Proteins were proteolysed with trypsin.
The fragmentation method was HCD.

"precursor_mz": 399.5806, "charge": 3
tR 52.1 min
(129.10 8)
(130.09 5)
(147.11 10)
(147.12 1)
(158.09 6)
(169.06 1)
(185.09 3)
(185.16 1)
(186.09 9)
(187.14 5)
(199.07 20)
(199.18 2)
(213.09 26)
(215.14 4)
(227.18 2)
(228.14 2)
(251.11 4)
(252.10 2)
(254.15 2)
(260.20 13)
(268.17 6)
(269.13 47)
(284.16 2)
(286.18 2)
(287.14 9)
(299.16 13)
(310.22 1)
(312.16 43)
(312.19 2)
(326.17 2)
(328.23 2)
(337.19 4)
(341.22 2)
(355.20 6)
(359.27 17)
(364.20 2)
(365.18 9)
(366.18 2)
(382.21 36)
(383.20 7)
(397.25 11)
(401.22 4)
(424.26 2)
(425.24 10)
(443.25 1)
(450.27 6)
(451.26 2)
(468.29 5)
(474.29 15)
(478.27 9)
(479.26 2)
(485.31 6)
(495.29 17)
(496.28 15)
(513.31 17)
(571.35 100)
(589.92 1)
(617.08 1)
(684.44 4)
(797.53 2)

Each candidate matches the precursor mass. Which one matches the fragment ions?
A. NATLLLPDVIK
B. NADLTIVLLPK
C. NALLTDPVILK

A, NATLLLPDVIK. b and y ion matches: 10 for A, 2 for B and 6 for C.

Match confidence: 99%
Peak assignments: y1 (147.11); y2 (260.20); y3 (359.27); y4 (474.29); y5 (571.35); y5++ (286.18); y6 (684.44); b2 (186.09); b3 (287.14); b5 (513.31); y1-H2O (129.10); y1-NH3 (130.09); b2-NH3 (169.06); b3-H2O (269.13); b4-H2O (382.21); b4-NH3 (383.20); b5-H2O (495.29); b5-NH3 (496.28); a2 (158.09); a5 (485.31); int. PD-CO (185.09); int. TL-CO (187.14); int. LL-CO (199.18); int. PD (213.09); int. TL (215.14); int. LL (227.18); int. TLL-H2O (310.22); int. PDV (312.16); int. LPD (326.17); int. TLL (328.23); int. LPDV (425.24)